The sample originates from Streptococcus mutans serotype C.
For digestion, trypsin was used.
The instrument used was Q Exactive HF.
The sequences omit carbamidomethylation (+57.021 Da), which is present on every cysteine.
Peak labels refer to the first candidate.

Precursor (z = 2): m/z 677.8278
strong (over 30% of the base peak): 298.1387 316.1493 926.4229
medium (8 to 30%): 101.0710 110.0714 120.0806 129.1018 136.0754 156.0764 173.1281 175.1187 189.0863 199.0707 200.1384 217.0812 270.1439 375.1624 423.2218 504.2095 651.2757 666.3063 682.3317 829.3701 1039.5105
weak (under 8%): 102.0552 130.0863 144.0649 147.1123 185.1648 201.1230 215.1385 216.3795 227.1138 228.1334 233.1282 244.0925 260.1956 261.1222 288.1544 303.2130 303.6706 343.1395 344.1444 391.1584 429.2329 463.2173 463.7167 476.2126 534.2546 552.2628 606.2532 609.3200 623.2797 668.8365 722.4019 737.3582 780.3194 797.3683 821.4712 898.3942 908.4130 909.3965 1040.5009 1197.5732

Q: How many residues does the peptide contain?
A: 11 residues in total.

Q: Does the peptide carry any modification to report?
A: No.

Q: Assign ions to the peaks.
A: 147.1123 y1; 423.2218 y3; 552.2628 y4; 666.3063 y5; 829.3701 y6; 926.4229 y7; 463.7167 y7^2; 1039.5105 y8; 217.0812 b2; 316.1493 b3; 429.2329 b4; 129.1018 y1-H2O; 130.0863 y1-NH3; 534.2546 y4-H2O; 908.4130 y7-H2O; 909.3965 y7-NH3; 199.0707 b2-H2O; 298.1387 b3-H2O; 189.0863 a2; 288.1544 a3; 173.1281 TV-CO internal; 201.1230 TV internal; 233.1282 PY-CO internal; 244.0925 NE internal; 261.1222 PY internal; 375.1624 PYN internal; 391.1584 NEF internal; 504.2095 PYNE internal; 651.2757 PYNEF internal; 780.3194 PYNEFE internal; 102.0552 immonium E; 120.0806 immonium F; 136.0754 immonium Y

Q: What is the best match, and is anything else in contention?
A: DTVIPYNEFEK, secure

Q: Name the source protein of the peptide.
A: Glycogen synthase (glgA, Q8CWX0), residues 404 to 414.

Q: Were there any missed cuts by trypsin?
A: None were missed.

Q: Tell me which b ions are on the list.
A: b2, b3 and b4.

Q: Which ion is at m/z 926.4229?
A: m/z 926.4229 is labelled y7, which refers to the last 7 residues (PYNEFEK), charge 1+.